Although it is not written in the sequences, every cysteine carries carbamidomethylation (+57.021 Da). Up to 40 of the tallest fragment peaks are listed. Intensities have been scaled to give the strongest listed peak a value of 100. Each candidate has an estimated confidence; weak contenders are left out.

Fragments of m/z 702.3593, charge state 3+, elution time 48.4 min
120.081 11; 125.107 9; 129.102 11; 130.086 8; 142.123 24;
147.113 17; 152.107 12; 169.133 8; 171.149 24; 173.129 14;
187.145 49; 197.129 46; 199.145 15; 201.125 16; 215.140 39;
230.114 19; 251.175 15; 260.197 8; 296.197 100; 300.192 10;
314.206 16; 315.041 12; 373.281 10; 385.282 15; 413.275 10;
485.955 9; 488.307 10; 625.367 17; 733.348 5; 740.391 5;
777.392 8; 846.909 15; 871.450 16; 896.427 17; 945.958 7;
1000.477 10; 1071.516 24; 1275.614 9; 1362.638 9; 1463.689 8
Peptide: LTVVTQTSGFAEMDHDLLK
P(correct): 99%
Modifications: none | Mass error: +2.4 ppm | Share of listed intensity explained: 83% | Cleavages seen: 14 of 18 | From protein: RCC1 and BTB domain-containing protein 2 (RCBTB2, O95199) | Measured neutral mass: 2104.056 Da | Order not shown by the fragments: L1-T2, T5-Q6, G9-F10, E12-M13
Identified fragments: [(147.113, "y1"), (260.197, "y2"), (373.281, "y3"), (187.145, "y3++"), (488.307, "y4"), (625.367, "y5"), (740.391, "y6"), (1000.477, "y8"), (1071.516, "y9"), (1275.614, "y11"), (1362.638, "y12"), (1463.689, "y13"), (846.909, "y15++"), (896.427, "y16++"), (945.958, "y17++"), (215.140, "b2"), (314.206, "b3"), (413.275, "b4"), (129.102, "y1-H2O"), (130.086, "y1-NH3"), (197.129, "b2-H2O"), (296.197, "b3-H2O"), (385.282, "a4"), (171.149, "internal VV-CO"), (173.129, "internal TV-CO"), (199.145, "internal VV"), (201.125, "internal TV"), (230.114, "internal TQ"), (300.192, "internal TVV"), (120.081, "imm(F)")]

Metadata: The specimen is from Homo sapiens. Fragmentation | HCD.